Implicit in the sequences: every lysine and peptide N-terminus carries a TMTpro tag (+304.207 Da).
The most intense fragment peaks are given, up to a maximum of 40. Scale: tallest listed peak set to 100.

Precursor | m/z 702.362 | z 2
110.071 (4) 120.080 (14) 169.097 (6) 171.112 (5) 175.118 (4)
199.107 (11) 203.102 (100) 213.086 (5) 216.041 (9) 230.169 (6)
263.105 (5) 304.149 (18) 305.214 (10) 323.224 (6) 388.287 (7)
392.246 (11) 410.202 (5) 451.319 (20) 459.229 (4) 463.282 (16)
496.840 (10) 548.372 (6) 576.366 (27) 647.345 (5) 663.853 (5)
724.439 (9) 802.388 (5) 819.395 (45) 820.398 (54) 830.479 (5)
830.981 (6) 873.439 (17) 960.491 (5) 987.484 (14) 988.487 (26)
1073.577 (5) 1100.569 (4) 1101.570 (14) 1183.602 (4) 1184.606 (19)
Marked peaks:
169.097  PA internal
171.112  TP-CO internal
199.107  TP internal
203.102  y2
216.041  Y(ph) immonium
304.149  y3
305.214  tag ion
392.246  b1
463.282  b2
548.372  a3
576.366  b3
819.395  b4
987.484  b6
1100.569  b7
1183.602  b8-H2O
Call: SALY(ph)PALTPS
Conf.: very high, 99%
Lower-ranked matches: n/a
Modifications: phosphorylation on Y4 | Monoisotopic mass: 1402.7070 Da | Matched intensity: 52% | Bonds covered: 7 of 9 | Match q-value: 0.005 | Neutral mass: 1402.709 Da | Peptide ends: one end was not made by the enzyme | Residues the ladder does not order: P5-A6, P9-S10

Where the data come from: Sample details: fraction: 1. The protease used was trypsin. Ion dissociation was performed by HCD.